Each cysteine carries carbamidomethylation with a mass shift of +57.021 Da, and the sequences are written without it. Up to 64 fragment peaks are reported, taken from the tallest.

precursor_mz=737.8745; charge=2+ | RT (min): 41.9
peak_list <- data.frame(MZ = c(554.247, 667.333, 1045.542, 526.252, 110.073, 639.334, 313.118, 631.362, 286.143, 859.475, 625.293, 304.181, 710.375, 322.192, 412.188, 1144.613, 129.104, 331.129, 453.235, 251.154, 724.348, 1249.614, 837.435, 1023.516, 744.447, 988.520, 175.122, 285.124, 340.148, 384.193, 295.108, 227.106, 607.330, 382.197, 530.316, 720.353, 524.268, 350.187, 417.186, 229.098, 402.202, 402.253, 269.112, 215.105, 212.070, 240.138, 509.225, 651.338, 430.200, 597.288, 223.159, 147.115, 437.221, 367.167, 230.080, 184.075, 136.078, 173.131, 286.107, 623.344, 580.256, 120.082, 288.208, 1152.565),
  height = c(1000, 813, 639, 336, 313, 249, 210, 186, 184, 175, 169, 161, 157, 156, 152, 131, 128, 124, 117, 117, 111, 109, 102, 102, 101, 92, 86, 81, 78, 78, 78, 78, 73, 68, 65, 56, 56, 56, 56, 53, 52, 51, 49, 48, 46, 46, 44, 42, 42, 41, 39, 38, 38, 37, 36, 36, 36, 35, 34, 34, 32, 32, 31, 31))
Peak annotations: {"175.122": "y1", "288.208": "y2", "402.253": "y3", "530.316": "y4", "631.362": "y5", "744.447": "y6", "859.475": "y7", "988.520": "y8", "1045.542": "y9", "1144.613": "y10", "230.080": "b3", "331.129": "b4", "430.200": "b5", "212.070": "b3-H2O", "313.118": "b4-H2O", "412.188": "b5-H2O", "402.202": "a5", "286.143": "internal VGE"}
Best hit: GDGTVGEDITQNIR
Confidence: 99%
Molecular formula: C59H99N19O25; Theoretical neutral mass: 1473.7059 Da; Precursor mass error: +19.3 ppm; Matched intensity: 30%; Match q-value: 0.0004; Protein's organism: Carnobacterium divergens; Order not fixed by the main ion series: G1-G3

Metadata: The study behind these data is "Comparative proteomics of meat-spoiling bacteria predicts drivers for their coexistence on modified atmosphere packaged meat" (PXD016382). Experimental condition: material: bacterial cells; medium: meat simulation medium; time: exponential growth phase. The digestion used trypsin. The spectra come from Q Exactive HF-X, and fragmentation was by HCD.